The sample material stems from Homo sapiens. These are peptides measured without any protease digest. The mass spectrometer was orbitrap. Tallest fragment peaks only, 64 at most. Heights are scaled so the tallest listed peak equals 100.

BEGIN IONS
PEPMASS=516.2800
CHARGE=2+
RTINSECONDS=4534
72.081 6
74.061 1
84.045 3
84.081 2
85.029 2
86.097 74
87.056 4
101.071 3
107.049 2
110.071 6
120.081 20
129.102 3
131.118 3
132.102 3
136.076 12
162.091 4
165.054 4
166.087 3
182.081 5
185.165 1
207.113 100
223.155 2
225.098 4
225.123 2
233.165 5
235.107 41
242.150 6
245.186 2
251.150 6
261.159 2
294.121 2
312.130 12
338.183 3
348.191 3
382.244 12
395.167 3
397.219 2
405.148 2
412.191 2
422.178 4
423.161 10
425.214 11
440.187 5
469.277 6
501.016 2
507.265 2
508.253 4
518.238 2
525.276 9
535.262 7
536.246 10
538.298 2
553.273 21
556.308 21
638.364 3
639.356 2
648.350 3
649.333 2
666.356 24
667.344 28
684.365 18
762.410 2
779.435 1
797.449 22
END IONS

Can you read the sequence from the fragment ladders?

The precursor has m/z 516.2800 and charge 2+, which gives a neutral mass of 1030.545 Da.

The y ladder begins at 19.018 (water plus a proton) and is read from the C-terminus:
y1 132.102: +113.084 = L/I
y2 245.186: +113.084 = L/I
y3 382.244: +137.058 = H
y4 469.277: +87.033 = S
y5 556.308: +87.031 = S
y6 684.365: +128.057 = Q
y7 797.449: +113.084 = L/I
Intact peptide (MH+) less the final y ion: 234.10 = tentatively A + Y, or F + S, or H + P, order unknown

The b ions, taken from the N-terminus, build up from a proton (1.007):
b2 235.107: +234.100 = tentatively A + Y, or F + S, or H + P, order unknown
b3 348.191: +113.084 = L/I

Partial sequence: <234.100>LQSSHLL. L = Leu or Ile.

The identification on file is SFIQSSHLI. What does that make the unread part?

Gap 234.100 -> SF (234.100)
The whole peptide comes to 1030.545 Da, against 1030.545 measured.

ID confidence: 0.99
Matched peaks: 84.045 = imm. Q-NH3, 86.097 = imm. L/I, 101.071 = imm. Q, 110.071 = imm. H, 120.081 = imm. F, 132.102 = y1+, 207.113 = a2+, 223.155 = internal HL-CO, 225.098 = internal SH, 233.165 = internal FI-CO, 235.107 = b2+, 242.150 = internal IQ, 245.186 = y2+, 251.150 = internal HL, 261.159 = internal FI, 294.121 = internal SSH-H2O, 312.130 = internal SSH, 338.183 = internal SHL, 348.191 = b3+, 382.244 = y3+, 425.214 = internal SSHL, 440.187 = internal QSSH, 469.277 = y4+, 538.298 = y5-H2O+, 556.308 = y5+, 666.356 = y6-H2O+, 667.344 = y6-NH3+, 684.365 = y6+, 779.435 = y7-H2O+, 797.449 = y7+